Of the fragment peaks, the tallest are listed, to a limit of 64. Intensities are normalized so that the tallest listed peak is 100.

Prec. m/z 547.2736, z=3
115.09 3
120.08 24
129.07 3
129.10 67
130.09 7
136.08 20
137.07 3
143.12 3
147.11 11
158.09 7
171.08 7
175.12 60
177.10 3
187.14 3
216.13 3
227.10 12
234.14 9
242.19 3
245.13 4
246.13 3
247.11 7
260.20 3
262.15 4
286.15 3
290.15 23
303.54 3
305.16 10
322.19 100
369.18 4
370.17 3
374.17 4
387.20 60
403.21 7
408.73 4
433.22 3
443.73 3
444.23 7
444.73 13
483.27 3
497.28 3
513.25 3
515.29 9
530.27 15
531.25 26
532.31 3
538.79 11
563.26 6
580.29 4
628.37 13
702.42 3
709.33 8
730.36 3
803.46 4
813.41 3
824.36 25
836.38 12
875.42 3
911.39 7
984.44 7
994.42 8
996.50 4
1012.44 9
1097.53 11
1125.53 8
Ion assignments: 175.12 y1, 290.15 y2, 387.20 y3, 515.29 y4, 628.37 y5, 408.73 y7++, 433.22 b3, 580.29 b4, 709.33 b5, 824.36 b6, 911.39 b7, 1012.44 b8, 1125.53 b9, 563.26 b9++, 158.09 y1-NH3, 137.07 y2-NH3++, 370.17 y3-NH3, 497.28 y4-H2O, 994.42 b8-H2O, 984.44 a8, 1097.53 a9, 120.08 immonium F
Sequences that fit:
1. FREFEDSTLKPN[+0.9840]R (99%)
Mods: deamidation on N12
Elemental formula: C72H110N20O24
Calculated monoisotopic mass: 1638.8002 Da
Precursor mass error: -0.7 ppm
Cleavages seen: 10 of 12
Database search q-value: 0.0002
Precursor neutral mass: 1638.799 Da

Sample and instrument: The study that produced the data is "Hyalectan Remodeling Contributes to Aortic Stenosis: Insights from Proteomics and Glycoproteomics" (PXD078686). Species: Homo sapiens. Sample conditions: material: aortic valve leaflet; extract: 4 M guanidine hydrochloride extract (core matrisome), deglycosylated. Cleavage enzyme: trypsin. The measurements used Q Exactive HF as the mass spectrometer and HCD for fragmentation.